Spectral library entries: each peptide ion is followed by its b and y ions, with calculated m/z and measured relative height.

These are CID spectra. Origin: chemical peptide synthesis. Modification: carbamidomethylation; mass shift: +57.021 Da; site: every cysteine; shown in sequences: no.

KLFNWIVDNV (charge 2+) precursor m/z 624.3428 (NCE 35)
232.129 11 y2
242.186 3 b2
347.156 30 y3
389.255 10 b3
401.734 4 b6²⁺
446.225 36 y4
451.268 4 b7²⁺
503.298 12 b4
508.782 5 b8²⁺
559.309 26 y5
565.803 98 b9²⁺
689.377 32 b5
745.388 10 y6
802.461 66 b6
859.431 9 y7
901.529 100 b7
1006.499 5 y8
1016.556 27 b8
1130.599 10 b9

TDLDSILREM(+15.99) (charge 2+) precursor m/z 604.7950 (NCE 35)
217.082 7 b2
295.096 12 y2
330.166 8 b3
382.702 1 y6²⁺
440.216 3 y7²⁺
445.193 22 b4
451.197 74 y3
457.751 1 b8²⁺
496.758 28 y8²⁺
522.272 9 b9²⁺
532.225 13 b5
554.271 3 y9²⁺
564.281 100 y4
645.309 27 b6
677.365 21 y5
758.393 29 b7
764.397 36 y6
879.424 35 y7
914.494 48 b8
992.508 16 y8
1043.537 21 b9

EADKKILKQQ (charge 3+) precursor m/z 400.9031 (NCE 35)
147.076 10 y1
201.087 2 b2
258.661 5 y4²⁺
275.135 4 y2
315.203 27 y5²⁺
316.114 12 b3
343.198 3 b6²⁺
379.250 10 y6²⁺
403.230 6 y3
443.298 100 y7²⁺
444.209 8 b4
463.787 5 b8²⁺
500.811 14 y8²⁺
516.314 41 y4
527.816 33 b9²⁺
536.330 11 y9²⁺
572.304 6 b5
629.398 6 y5
757.493 2 y6

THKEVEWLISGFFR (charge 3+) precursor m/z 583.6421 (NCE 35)
239.114 3 b2
298.164 2 b5²⁺
322.187 2 y2
363.700 6 y6²⁺
420.242 2 y7²⁺
455.725 12 b7²⁺
469.256 8 y3
496.251 2 b4
512.267 54 b8²⁺
513.282 42 y8²⁺
526.277 45 y4
568.809 51 b9²⁺
577.803 2 y9²⁺
595.320 6 b5
612.325 28 b10²⁺
613.309 100 y5
640.835 6 b11²⁺
714.370 3 b12²⁺
724.362 7 b6
726.393 62 y6
755.906 6 y12²⁺
787.904 1 b13²⁺
839.477 8 y7
910.442 6 b7
1023.526 9 b8
1025.557 2 y8

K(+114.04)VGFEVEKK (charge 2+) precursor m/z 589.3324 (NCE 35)
275.208 15 y2
338.177 3 b5²⁺
342.214 18 b2
399.235 3 b3
404.250 5 y3
418.729 1 y7²⁺
503.319 10 y4
516.280 2 b8²⁺
546.303 7 b4
632.361 8 y5
675.346 9 b5
774.414 12 b6
779.430 7 y6
836.451 100 y7
903.457 33 b7
935.520 7 y8
1031.552 15 b8

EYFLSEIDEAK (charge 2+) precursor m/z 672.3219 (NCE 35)
218.150 3 y2
293.113 5 b2
347.193 11 y3
396.193 1 y7²⁺
440.182 10 b3
452.735 2 y8²⁺
462.219 24 y4
526.269 14 y9²⁺
553.266 8 b4
575.304 24 y5
640.298 5 b5
704.346 29 y6
769.340 2 b6
791.378 100 y7
882.424 4 b7
904.462 27 y8
997.451 2 b8
1051.531 22 y9
1126.494 2 b9
1197.531 2 b10

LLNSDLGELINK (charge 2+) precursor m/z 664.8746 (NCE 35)
227.175 14 b2
261.156 24 y2
341.218 7 b3
374.240 20 y3
428.250 5 b4
487.324 35 y4
543.277 40 b5
551.791 23 y10²⁺
608.333 12 y11²⁺
616.366 13 y5
656.361 84 b6
673.388 57 y6
713.383 5 b7
786.472 41 y7
842.425 21 b8
901.499 22 y8
955.509 19 b9
988.531 32 y9
1068.594 34 b10
1102.574 100 y10
1182.636 9 b11
1215.658 2 y11

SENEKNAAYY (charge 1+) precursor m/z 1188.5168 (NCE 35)
460.167 12 b4
588.262 12 b5
702.305 18 b6
729.357 12 y6
773.342 30 b7
844.380 65 b8
858.399 4 y7
972.442 19 y8
1007.443 100 b9

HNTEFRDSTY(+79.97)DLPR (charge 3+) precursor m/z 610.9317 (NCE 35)
175.119 1 y1
252.109 14 b2
272.172 8 y2
353.157 3 b3
372.160 3 y5²⁺
385.256 47 y3
393.188 4 b6²⁺
422.684 4 y6²⁺
450.702 18 b7²⁺
466.200 1 y7²⁺
482.199 13 b4
494.218 9 b8²⁺
500.283 5 y4
523.713 2 y8²⁺
544.741 7 b9²⁺
601.764 88 y9²⁺
629.268 2 b5
666.256 14 b10²⁺
675.298 39 y10²⁺
723.770 58 b11²⁺
739.819 5 y11²⁺
743.312 4 y5
780.312 9 b12²⁺
785.369 3 b6
790.343 57 y12²⁺
828.838 5 b13²⁺
844.360 11 y6
847.365 100 y13²⁺
900.396 2 b7
931.392 12 y7
987.428 1 b8
1046.419 3 y8

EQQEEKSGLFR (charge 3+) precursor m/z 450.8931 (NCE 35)
175.119 12 y1
218.139 4 y3²⁺
246.650 7 y4²⁺
258.108 17 b2
290.166 39 y5²⁺
322.187 99 y2
354.214 7 y6²⁺
386.167 87 b3
418.735 8 y7²⁺
430.193 85 b7²⁺
435.271 51 y3
458.704 6 b8²⁺
483.256 14 y8²⁺
492.293 90 y4
515.210 41 b4
547.285 6 y9²⁺
579.325 100 y5
588.780 4 b10²⁺
611.315 5 y10²⁺
644.252 8 b5
772.347 17 b6
859.379 2 b7
916.401 2 b8

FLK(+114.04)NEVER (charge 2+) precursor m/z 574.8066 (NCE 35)
175.119 5 y1
261.160 11 b2
304.162 15 y2
403.230 17 y3
444.730 100 y6²⁺
501.272 34 y7²⁺
503.298 55 b3
532.273 14 y4
617.341 4 b4
646.315 84 y5
746.383 7 b5
845.452 8 b6
888.453 64 y6
974.494 8 b7
1001.537 2 y7

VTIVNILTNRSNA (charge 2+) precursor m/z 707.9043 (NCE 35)
291.130 5 y3
314.207 4 b3
388.206 1 y7²⁺
413.276 8 b4
444.749 1 y8²⁺
447.231 10 y4
527.319 5 b5
551.304 4 y10²⁺
561.274 25 y5
562.843 15 b10²⁺
606.359 16 b11²⁺
607.846 18 y11²⁺
640.403 28 b6
658.370 6 y12²⁺
662.322 40 y6
663.380 100 b12²⁺
753.487 13 b7
775.406 41 y7
854.535 5 b8
888.490 8 y8
968.578 6 b9
1002.533 32 y9
1101.601 10 y10
1124.679 21 b10
1211.711 14 b11
1214.685 4 y11

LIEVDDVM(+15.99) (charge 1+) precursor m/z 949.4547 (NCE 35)
356.218 5 b3
380.149 2 y3
455.286 6 b4
495.176 12 y4
570.313 16 b5
594.244 17 y5
685.340 49 b6
723.287 17 y6
784.409 100 b7

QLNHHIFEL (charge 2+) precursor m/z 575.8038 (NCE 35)
242.150 2 b2
261.145 7 y2
356.193 2 b3
372.201 3 b6²⁺
408.213 16 y3
445.735 37 b7²⁺
455.233 2 y7²⁺
510.257 100 b8²⁺
511.775 5 y8²⁺
521.297 4 y4
630.311 4 b5
658.356 5 y5
743.395 20 b6
795.415 2 y6
890.463 14 b7
909.458 4 y7